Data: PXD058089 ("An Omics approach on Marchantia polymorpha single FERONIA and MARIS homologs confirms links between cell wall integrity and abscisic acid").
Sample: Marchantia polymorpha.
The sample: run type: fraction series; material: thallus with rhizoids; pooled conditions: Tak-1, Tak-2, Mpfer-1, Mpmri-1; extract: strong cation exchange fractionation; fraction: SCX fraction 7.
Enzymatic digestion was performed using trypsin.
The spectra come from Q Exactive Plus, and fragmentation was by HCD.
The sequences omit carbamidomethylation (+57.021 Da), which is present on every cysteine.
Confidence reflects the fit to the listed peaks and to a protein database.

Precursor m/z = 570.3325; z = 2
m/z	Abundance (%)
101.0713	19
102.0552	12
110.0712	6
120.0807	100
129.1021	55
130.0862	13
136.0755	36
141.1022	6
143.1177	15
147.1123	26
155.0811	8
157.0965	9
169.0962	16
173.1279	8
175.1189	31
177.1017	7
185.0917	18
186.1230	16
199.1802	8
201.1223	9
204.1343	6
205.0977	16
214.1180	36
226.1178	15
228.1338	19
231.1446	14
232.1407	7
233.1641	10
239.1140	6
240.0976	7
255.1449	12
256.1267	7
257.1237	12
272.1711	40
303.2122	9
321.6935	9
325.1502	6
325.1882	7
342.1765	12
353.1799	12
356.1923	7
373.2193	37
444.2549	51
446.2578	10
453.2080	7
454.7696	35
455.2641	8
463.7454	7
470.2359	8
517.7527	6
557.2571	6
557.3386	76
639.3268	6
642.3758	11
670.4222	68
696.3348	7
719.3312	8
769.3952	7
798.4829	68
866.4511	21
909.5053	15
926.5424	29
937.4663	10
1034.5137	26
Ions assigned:
175.1189: y1 +R
272.1711: y2 +P
373.2193: y3 +T
444.2549: y4 +A
557.3386: y5 +L
670.4222: y6 +L
798.4829: y7 +Q
926.5424: y8 +Q
214.1180: b3 +GGV
342.1765: b4 +Q
470.2359: b5 +Q
255.1449: y2-NH3
356.1923: y3-NH3
909.5053: y8-NH3
454.7696: y8-H2O²⁺
455.2641: y8-NH3²⁺
325.1502: b4-NH3
453.2080: b5-NH3
186.1230: a3
129.1021: internal GV-CO
157.0965: internal GV
228.1338: internal VQ
257.1237: internal QQ
101.0713: Imm-Q
Possible identities:
1) GGVQQLLATPR (almost certain, 99%)
PTMs: none
Error: +4.0 ppm
Matched intensity: 56%
Bond coverage: 8 of 10